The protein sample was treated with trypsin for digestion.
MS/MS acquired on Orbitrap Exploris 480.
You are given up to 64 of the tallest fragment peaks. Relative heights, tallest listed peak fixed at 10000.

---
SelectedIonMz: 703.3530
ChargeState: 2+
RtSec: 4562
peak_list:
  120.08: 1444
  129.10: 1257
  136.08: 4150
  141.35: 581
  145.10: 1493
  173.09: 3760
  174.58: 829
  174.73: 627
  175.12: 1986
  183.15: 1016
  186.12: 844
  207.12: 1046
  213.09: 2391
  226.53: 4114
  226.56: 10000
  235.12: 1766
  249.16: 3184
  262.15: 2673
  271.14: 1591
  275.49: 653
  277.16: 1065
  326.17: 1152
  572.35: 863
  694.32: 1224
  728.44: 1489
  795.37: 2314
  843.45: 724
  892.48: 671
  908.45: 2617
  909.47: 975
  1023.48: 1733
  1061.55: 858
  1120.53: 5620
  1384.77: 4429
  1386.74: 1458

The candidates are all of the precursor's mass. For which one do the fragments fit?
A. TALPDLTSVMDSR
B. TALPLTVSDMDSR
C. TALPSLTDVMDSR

A, namely TALPDLTSVMDSR.

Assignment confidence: secure
Annotation:
- a2, 145.10
- b2, 173.09
- y1, 175.12
- y2, 262.15
- internal-LPD, 326.17
- y6, 694.32
- y7, 795.37
- y8, 908.45
- y9, 1023.48
- y10, 1120.53